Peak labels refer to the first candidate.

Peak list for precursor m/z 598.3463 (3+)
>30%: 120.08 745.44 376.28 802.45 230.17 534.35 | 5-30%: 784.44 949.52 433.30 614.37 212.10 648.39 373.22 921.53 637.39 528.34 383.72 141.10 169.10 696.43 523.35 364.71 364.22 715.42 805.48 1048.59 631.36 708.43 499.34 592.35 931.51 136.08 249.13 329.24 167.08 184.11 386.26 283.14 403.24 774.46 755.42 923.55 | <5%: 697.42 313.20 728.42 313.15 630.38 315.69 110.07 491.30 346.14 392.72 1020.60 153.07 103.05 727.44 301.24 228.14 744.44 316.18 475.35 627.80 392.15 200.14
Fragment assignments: 120.08 -> immonium F | 184.11 -> internal PN-CO | 212.10 -> internal PN | 230.17 -> cleaved tag | 301.24 -> a1 | 313.15 -> internal PNT | 315.69 -> y4-H2O^2 | 316.18 -> y4-NH3^2 | 329.24 -> b1 | 364.22 -> y5-H2O^2 | 364.71 -> y5-NH3^2 | 373.22 -> y5^2 | 376.28 -> y1 | 386.26 -> b2 | 433.30 -> y2 | 499.34 -> b3 | 534.35 -> y3 | 614.37 -> b4 | 630.38 -> y4-H2O | 631.36 -> y4-NH3 | 648.39 -> y4 | 715.42 -> b5 | 727.44 -> y5-H2O | 728.42 -> y5-NH3 | 745.44 -> y5 | 774.46 -> a6 | 784.44 -> b6-H2O | 802.45 -> b6 | 921.53 -> a7 | 931.51 -> b7-H2O | 949.52 -> b7 | 1020.60 -> a8 | 1048.59 -> b8
What it could be:
- [TMT6plex]-VGLDTSFVPNTGK[TMT6plex], very strong, 99%
Modifications: a TMT 6/10/11-plex tag on the N-terminus and a TMT 6/10/11-plex tag on K13
Error: +1.9 ppm
Share of listed intensity explained: 75%
Protein match: Non-selective voltage-gated ion channel VDAC3 (VDAC3, A0A669D6E2)
Location: 129-141
Taxon: Oreochromis niloticus
Neutral mass: 1792.017 Da
Order taken from the database: none
Apparently also in the isolation window: [TMT6plex]-LGQPAINIYTDK[TMT6plex] [z=3] - 491.30 -> y2 | 528.34 -> b3 | 592.35 -> y3 | 696.43 -> b5 | 755.42 -> y4 | 923.55 -> b7

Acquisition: Sample source (organism): Oreochromis niloticus niloticus. The peptides result from digestion with trypsin. Instrument = Q Exactive; fragmentation = HCD.